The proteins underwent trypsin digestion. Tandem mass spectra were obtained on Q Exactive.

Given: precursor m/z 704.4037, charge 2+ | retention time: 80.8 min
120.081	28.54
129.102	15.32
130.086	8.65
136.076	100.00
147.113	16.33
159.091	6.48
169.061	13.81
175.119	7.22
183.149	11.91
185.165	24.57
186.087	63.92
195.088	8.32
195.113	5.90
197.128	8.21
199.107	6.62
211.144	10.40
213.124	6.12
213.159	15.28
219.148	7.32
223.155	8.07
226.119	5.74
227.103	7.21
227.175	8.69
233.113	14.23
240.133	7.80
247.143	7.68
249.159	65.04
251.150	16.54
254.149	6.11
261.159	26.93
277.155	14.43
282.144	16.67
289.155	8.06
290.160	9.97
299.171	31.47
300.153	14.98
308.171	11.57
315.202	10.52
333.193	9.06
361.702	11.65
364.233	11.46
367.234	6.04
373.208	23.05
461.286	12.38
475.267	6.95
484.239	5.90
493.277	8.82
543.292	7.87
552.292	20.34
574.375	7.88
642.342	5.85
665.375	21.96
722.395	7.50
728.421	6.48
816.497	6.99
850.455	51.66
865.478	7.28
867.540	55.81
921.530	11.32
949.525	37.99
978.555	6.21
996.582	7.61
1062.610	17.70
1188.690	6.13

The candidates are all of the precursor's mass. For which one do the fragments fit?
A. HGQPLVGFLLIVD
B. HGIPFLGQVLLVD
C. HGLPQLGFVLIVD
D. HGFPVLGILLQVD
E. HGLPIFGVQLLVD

Pick B, HGIPFLGQVLLVD. The matched b and y ions number 5 for A, 12 for B, 7 for C, 2 for D and 10 for E.

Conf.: 0.99
Peak labels: 120.081 [imm F], 195.088 [b(2)], 233.113 [y(2)], 290.160 [b(3)-H2O], 299.171 [internal LGQ], 308.171 [b(3)], 333.193 [b(6)(2+)], 361.702 [b(7)(2+)], 475.267 [b(9)(2+)], 543.292 [internal PFLGQ], 552.292 [b(5)], 665.375 [b(6)], 722.395 [b(7)], 850.455 [b(8)], 921.530 [a(9)], 949.525 [b(9)], 1062.610 [b(10)]